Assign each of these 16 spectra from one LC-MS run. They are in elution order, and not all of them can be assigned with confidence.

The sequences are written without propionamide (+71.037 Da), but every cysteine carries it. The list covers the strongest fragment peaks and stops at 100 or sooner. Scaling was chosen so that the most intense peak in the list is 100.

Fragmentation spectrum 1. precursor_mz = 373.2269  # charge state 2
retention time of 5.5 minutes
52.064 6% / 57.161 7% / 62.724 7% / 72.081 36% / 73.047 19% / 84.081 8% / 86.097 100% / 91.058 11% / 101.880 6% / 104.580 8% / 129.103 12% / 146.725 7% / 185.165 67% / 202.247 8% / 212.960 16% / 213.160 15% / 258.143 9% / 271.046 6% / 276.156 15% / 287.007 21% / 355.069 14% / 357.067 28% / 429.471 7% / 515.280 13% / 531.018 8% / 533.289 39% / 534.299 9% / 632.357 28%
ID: unidentified

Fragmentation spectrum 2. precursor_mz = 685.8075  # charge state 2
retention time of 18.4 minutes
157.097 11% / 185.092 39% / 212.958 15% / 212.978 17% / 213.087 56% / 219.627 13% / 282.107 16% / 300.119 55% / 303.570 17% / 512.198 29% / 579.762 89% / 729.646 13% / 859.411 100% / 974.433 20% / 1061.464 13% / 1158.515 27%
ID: PDPSGECNPDLR
Conf.: low, 40%
Other possibilities: (-17.03)-QTPCAGM(+15.99)GSRHR (very low, 10%)
More than one peptide fits the precursor and some of the fragments.
Peak assignments (first sequence): 974.433 is y8, 1061.464 is y9, 1158.515 is y10, 579.762 is y10 2+, 213.087 is b2, 185.092 is a2, 282.107 is int(DPS-H2O), 300.119 is int(DPS)

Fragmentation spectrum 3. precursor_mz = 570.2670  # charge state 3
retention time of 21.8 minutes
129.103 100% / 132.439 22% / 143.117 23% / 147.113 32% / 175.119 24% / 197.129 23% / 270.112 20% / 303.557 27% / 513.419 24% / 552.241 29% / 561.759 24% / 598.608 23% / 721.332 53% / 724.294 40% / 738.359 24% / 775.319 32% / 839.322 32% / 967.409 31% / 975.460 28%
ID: none found

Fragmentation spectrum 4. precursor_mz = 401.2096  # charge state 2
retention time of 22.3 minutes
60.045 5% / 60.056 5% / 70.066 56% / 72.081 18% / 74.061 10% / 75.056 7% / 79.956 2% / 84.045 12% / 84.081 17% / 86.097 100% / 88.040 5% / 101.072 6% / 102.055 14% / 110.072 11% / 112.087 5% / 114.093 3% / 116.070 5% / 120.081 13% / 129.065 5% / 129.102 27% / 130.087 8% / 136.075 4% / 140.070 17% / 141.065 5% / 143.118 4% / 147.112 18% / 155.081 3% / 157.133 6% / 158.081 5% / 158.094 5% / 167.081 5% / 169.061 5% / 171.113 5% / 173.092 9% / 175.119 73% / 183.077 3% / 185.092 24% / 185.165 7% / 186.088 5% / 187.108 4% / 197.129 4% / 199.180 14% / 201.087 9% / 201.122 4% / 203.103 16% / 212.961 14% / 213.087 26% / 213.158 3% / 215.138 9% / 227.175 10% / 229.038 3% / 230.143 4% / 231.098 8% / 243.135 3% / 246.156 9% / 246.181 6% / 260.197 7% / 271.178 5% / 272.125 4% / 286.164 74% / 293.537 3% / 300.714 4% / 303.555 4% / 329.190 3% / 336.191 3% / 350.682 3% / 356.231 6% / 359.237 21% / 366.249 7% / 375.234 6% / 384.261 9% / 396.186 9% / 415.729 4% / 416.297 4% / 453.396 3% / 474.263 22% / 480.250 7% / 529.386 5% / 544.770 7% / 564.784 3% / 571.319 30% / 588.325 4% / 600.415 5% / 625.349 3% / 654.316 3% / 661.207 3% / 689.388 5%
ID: ETPDLAR
Conf.: moderate, 75%
Other possibilities: none
Peak assignments: 175.119 is y1, 246.156 is y2, 359.237 is y3, 474.263 is y4, 571.319 is y5, 286.164 is y5 2+, 231.098 is b2, 158.094 is y1-NH3, 213.087 is b2-H2O, 102.055 is a1, 203.103 is a2, 70.066 is immonium P, 74.061 is immonium T, 84.045 is immonium E-H2O, 86.097 is immonium L/I, 88.040 is immonium D, 112.087 is immonium R-NH3

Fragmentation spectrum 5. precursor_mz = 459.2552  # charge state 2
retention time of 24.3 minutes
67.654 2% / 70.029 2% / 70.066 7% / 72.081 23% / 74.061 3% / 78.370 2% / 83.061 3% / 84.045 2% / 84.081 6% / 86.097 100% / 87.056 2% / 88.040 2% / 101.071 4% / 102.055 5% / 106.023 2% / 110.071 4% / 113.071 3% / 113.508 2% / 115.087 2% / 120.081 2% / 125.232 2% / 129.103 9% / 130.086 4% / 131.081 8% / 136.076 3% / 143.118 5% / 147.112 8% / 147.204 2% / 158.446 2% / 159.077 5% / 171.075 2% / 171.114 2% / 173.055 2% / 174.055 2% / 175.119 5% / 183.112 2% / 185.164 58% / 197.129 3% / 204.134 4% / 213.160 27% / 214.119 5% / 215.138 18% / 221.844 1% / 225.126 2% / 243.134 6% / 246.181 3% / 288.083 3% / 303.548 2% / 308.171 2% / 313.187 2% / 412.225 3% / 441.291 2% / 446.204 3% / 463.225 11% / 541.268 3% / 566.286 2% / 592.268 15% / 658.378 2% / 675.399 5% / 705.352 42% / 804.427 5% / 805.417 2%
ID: IVLENSSR
Conf.: moderate, 75%
Other possibilities: none
Peak assignments: 175.119 is y1, 463.225 is y4, 592.268 is y5, 705.352 is y6, 804.427 is y7, 213.160 is b2, 185.164 is a2, 215.138 is int(LE-CO), 243.134 is int(LE), 72.081 is immonium V, 84.045 is immonium E-H2O, 86.097 is immonium L/I, 87.056 is immonium N, 102.055 is immonium E

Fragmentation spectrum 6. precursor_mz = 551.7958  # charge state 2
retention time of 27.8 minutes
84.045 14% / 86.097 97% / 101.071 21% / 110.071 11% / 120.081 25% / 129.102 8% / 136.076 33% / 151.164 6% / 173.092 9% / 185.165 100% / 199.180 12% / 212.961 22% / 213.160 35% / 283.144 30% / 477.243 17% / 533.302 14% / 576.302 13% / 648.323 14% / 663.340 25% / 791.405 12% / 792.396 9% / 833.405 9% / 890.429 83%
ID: IVGGQDTSLGR
Conf.: high, 90%
Other possibilities: none
Molecular formula: C45H79N15O17
Error: -0.7 ppm
Bond coverage: 4 of 10
Peak assignments: 533.302 is y5, 648.323 is y6, 833.405 is y8, 890.429 is y9, 213.160 is b2, 185.165 is a2, 84.045 is immonium Q-NH3, 86.097 is immonium L/I, 101.071 is immonium Q

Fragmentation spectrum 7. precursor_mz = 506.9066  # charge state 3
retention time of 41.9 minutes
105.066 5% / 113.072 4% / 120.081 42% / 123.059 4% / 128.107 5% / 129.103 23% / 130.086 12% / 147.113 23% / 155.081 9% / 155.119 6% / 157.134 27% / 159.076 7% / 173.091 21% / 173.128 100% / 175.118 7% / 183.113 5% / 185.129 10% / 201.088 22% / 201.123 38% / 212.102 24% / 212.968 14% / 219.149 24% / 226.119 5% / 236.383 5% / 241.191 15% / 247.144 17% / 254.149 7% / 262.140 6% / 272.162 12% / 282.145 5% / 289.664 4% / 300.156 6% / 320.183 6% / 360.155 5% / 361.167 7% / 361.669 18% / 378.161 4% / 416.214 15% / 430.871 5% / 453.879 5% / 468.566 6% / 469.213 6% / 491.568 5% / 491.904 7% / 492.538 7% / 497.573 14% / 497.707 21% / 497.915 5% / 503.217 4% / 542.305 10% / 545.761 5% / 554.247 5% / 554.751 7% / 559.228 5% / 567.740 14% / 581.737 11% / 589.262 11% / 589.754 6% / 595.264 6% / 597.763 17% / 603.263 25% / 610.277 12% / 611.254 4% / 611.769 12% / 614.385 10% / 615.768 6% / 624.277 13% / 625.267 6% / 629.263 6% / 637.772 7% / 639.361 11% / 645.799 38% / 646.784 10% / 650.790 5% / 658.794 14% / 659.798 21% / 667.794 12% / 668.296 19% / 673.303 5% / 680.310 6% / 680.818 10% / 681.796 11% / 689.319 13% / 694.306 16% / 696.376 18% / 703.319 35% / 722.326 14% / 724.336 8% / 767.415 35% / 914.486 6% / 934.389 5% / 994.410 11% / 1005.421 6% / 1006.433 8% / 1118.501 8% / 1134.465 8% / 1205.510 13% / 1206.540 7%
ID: no confident match

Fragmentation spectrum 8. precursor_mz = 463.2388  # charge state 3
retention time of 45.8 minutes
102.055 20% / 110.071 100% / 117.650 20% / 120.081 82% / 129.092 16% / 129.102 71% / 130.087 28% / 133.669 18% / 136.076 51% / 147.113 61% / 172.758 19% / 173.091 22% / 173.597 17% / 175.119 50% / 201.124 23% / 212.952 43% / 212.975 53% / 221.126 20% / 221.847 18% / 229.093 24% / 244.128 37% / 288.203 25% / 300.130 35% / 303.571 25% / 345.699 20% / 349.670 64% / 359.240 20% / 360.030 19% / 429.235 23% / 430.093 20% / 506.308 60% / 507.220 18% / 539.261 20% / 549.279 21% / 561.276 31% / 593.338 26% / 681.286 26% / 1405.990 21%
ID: KYEYNPSFAIR
Conf.: very high, 99%
Other possibilities: none
Molecular formula: C65H94N16O18
Error: +1.0 ppm
Bond coverage: 6 of 10
Peak assignments: 175.119 is y1, 288.203 is y2, 359.240 is y3, 506.308 is y4, 593.338 is y5, 345.699 is y6 2+, 681.286 is b5-NH3, 102.055 is immonium E, 120.081 is immonium F, 136.076 is immonium Y

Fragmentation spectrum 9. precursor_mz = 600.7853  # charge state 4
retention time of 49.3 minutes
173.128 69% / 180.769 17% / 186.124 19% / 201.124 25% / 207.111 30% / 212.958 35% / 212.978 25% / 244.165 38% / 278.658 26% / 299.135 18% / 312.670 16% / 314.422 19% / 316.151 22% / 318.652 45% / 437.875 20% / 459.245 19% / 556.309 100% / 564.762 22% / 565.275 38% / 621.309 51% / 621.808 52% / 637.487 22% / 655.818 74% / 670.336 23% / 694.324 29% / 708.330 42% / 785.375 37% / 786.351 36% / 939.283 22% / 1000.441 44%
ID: unassigned

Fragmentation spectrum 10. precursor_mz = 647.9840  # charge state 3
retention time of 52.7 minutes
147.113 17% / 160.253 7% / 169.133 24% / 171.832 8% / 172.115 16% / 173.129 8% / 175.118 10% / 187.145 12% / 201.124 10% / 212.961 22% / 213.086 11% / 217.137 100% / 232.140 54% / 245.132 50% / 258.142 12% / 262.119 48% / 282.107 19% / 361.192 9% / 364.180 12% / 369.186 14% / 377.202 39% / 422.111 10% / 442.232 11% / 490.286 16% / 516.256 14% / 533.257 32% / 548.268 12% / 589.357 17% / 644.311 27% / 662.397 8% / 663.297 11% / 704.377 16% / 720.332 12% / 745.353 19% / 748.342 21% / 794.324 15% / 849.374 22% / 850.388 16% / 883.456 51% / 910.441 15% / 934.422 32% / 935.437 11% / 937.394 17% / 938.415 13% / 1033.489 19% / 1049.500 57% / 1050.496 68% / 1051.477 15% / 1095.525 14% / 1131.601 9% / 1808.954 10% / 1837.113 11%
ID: unassigned

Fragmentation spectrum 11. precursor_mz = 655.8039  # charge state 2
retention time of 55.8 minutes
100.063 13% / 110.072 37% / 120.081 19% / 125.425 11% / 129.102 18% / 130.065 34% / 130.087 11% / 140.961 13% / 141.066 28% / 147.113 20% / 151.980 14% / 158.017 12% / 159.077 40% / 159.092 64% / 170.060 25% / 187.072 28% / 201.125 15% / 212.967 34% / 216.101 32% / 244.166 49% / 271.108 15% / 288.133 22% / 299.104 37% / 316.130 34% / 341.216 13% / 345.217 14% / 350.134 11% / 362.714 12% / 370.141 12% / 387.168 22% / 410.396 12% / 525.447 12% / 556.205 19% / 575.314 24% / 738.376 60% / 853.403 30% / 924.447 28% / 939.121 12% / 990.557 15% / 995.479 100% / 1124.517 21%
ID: WEAADYAESLR
Conf.: very high, 98%
Other possibilities: none
Molecular formula: C58H83N15O20
Error: -0.5 ppm
Bond coverage: 6 of 10
Peak assignments: 575.314 is y5, 738.376 is y6, 853.403 is y7, 924.447 is y8, 995.479 is y9, 1124.517 is y10, 316.130 is b2, 387.168 is b3, 288.133 is a2, 350.134 is int(ADY), 159.092 is immonium W

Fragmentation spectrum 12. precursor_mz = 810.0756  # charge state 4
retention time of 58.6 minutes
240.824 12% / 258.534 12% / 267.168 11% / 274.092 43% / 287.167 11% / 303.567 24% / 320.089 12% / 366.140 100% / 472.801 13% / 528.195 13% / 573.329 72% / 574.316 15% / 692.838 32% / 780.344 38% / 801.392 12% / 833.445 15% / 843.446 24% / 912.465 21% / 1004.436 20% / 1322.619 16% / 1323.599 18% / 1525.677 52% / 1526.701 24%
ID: unidentified

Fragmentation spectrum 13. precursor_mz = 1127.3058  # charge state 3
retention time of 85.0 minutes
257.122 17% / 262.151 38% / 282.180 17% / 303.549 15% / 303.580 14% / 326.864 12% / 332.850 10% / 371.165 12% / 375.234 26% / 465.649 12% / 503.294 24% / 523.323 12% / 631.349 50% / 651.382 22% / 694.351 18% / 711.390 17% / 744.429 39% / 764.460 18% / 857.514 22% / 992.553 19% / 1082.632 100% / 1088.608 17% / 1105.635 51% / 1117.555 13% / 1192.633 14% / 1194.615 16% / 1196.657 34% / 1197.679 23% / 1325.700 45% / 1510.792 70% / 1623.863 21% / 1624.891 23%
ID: none found

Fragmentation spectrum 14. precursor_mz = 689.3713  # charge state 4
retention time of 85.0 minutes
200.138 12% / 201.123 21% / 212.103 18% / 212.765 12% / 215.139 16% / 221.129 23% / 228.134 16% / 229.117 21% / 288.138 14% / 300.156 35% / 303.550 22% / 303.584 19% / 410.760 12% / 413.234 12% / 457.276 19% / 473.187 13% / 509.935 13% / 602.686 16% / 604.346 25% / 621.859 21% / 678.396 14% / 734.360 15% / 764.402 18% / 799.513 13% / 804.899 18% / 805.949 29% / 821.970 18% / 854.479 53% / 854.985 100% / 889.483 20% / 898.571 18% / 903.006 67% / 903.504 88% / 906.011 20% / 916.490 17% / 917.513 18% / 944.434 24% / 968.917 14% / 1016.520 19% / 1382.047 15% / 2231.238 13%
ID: EPVFNDELPACILCGIVTIKPNVK
Conf.: high, 90%
Other possibilities: none
Molecular formula: C124H204N30O36S2
Error: +2.4 ppm
Bond coverage: 6 of 23
Peak assignments: 457.276 is y4, 799.513 is y7, 898.571 is y8, 621.859 is y11 2+, 821.970 is y14 2+, 906.011 is y16 2+, 604.346 is y16 3+, 944.434 is b8

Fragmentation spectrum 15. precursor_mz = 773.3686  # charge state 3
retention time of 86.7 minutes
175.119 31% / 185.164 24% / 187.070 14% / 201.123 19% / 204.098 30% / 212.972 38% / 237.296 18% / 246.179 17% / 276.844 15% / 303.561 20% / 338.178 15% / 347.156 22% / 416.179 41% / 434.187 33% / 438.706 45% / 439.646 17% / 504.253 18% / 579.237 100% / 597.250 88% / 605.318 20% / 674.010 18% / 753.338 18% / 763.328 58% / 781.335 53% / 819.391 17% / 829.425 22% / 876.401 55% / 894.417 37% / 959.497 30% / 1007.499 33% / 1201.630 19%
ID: unassigned

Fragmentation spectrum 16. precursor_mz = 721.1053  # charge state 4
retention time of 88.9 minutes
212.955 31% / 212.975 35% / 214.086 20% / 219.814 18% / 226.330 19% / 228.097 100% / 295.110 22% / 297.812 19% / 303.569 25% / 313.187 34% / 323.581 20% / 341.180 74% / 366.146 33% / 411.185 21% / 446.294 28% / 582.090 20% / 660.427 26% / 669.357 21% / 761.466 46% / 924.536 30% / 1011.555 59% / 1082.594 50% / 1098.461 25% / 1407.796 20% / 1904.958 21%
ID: (+42.01)-ANLSQLM(+15.99)ENEVFM(+15.99)AFASYTTIVLSK
Conf.: high, 90%
Other possibilities: none
Molecular formula: C128H201N29O42S2
Error: -0.2 ppm
Bond coverage: 9 of 24
Peak assignments: 446.294 is y4, 660.427 is y6, 761.466 is y7, 924.536 is y8, 1011.555 is y9, 1082.594 is y10, 228.097 is b2, 341.180 is b3, 669.357 is b6, 411.185 is b4-NH3, 313.187 is a3, 295.110 is int(FM(+15.99)), 366.146 is int(FM(+15.99)A)

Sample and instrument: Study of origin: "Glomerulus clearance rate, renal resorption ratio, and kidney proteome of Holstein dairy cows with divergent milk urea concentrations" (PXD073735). Species: Bos taurus. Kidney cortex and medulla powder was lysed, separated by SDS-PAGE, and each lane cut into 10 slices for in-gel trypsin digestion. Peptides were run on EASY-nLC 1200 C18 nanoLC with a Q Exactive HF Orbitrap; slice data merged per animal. Experimental condition: strain: German Holstein; material: kidney cortex and medulla; medium: total mixed ration, 15% crude protein. Digestion was done with trypsin. The peptides were measured on Q Exactive HF.